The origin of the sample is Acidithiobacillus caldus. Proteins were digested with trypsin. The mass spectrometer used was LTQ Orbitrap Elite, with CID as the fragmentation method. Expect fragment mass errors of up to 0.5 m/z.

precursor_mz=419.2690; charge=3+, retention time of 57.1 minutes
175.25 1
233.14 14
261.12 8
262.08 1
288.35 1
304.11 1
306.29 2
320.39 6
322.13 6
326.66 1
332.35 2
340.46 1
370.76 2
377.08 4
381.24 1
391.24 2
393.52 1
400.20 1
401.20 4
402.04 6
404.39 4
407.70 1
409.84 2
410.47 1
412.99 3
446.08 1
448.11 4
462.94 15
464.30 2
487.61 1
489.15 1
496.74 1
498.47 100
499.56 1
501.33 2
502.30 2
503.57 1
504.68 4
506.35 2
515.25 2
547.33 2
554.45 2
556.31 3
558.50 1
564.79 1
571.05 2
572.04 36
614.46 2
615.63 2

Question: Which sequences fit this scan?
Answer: LFAPLVQALRK [0.85]; alternatively something unlisted [0.15]

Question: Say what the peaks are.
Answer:
498.47 → y9++
572.04 → y10++
462.94 → y8++
233.14 → a2
261.12 → b2
332.35 → b3

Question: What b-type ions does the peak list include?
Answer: b2 and b3.

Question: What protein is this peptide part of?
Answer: Phosphonate ABC transporter substrate-binding protein (BAE27_09525, A0A1E7YLP0), residues 300 to 310 (shared; other genes: 1).

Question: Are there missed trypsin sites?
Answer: 1, namely after R10.